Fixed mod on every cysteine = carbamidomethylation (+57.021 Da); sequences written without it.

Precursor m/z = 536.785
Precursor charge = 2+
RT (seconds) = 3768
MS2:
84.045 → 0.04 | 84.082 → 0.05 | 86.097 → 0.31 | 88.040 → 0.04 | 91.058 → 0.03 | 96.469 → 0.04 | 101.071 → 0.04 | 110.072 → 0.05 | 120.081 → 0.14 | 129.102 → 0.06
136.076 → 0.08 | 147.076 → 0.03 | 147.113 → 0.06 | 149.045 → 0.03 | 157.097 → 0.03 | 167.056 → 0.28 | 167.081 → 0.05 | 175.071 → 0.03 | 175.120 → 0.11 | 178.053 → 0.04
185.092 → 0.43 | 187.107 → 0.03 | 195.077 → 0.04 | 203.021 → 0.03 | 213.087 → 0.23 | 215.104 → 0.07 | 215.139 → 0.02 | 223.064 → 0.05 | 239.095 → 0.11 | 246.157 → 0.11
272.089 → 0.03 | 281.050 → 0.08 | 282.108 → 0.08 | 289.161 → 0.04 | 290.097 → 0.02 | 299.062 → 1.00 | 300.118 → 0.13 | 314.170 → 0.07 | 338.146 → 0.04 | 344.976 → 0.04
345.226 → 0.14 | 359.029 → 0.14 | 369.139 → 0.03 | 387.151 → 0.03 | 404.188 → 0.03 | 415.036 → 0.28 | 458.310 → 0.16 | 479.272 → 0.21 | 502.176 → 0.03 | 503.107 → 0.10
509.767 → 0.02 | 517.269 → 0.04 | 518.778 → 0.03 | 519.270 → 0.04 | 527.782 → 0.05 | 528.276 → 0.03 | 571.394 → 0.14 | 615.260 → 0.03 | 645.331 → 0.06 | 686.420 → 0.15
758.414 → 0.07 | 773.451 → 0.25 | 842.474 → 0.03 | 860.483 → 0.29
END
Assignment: DPSSDLLVAR
Certainty: 0.99
Chemical formula: C45H77N13O17 | Theoretical neutral mass: 1071.5560 Da | Share of listed intensity explained: 48% | Bond coverage: 9 of 9 | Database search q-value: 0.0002 | Protein: Lam-1 (WBGene00098403, A0A2A6CB13) | Position in protein: 590-599 | Protein's organism: Pristionchus pacificus | Observed mass: 1071.555 Da
Assigned peaks:
* 86.097 = imm(L/I)
* 88.040 = a1
* 147.076 = internal-SS-CO
* 175.071 = internal-SS
* 175.120 = y1
* 185.092 = a2
* 195.077 = b2-H2O
* 213.087 = b2
* 246.157 = y2
* 272.089 = internal-SSD-H2O
* 282.108 = b3-H2O
* 290.097 = internal-SSD
* 300.118 = b3
* 345.226 = y3
* 369.139 = b4-H2O
* 387.151 = b4
* 458.310 = y4
* 479.272 = y9++
* 502.176 = b5
* 527.782 = p-H2O++
* 528.276 = p-NH3++
* 571.394 = y5
* 615.260 = b6
* 686.420 = y6
* 773.451 = y7
* 842.474 = y8-H2O
* 860.483 = y8

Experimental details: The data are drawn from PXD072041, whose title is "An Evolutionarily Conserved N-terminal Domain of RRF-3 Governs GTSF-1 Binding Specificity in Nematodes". Species in the dataset: Caenorhabditis briggsae and Pristionchus pacificus. Gravid adult lysate immunoprecipitation; short SDS-PAGE run, in-gel trypsin digestion, StageTip desalting; nano-LC C18 94 min gradient on Q Exactive Plus, top 10 data-dependent acquisition, label-free quantification with MaxQuant. Sample conditions: material: whole animals (gravid adults); genotype: wild type; treatment: IgG control (rabbit IgG); time: adult; extract: immunoprecipitation. Peptides were generated by digestion with trypsin. Precursors were fragmented using HCD; instrument: Q Exactive Plus.